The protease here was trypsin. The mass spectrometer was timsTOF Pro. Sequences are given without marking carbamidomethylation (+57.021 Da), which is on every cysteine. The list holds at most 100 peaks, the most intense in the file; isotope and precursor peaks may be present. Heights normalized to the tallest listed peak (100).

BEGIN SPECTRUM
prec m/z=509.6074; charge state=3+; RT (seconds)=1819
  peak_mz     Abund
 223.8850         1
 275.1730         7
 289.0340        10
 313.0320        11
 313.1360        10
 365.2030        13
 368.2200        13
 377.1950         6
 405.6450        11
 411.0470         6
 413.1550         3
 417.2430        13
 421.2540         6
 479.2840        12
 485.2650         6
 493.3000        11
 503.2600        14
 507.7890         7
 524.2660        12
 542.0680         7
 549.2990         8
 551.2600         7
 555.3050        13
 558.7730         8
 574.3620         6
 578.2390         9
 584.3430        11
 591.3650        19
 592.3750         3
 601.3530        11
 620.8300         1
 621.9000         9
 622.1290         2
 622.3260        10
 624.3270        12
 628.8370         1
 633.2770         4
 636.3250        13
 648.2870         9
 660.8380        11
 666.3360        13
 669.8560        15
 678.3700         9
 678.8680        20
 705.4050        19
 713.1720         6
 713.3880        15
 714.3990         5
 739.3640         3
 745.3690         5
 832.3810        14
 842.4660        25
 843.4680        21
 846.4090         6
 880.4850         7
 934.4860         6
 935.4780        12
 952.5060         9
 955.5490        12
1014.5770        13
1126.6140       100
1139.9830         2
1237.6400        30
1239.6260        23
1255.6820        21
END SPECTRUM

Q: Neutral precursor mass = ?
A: Take the m/z, subtract 1.00728, multiply what remains by 3, and you get 1525.800 Da.

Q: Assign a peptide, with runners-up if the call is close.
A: TAVENGLHNVAFVR
Confidence in the match: very strong, 99%

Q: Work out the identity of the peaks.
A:
421.2540: y3+
591.3650: y5+
705.4050: y6+
713.3880: y13++
842.4660: y7+
843.4680: y7+ isotope
955.5490: y8+
1126.6140: y10+
1237.6400: y11-H2O+

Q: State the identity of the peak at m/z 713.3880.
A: The peak at m/z 713.3880 comes from y13++, that is, the last 13 residues (AVENGLHNVAFVR), charge 2+.

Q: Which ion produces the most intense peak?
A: The ion at m/z 1126.6140 is y10+, corresponding to the last 10 residues (NGLHNVAFVR), charge 1+.

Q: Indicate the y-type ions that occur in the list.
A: y3, y5, y6, y7, y8, y10 and y13.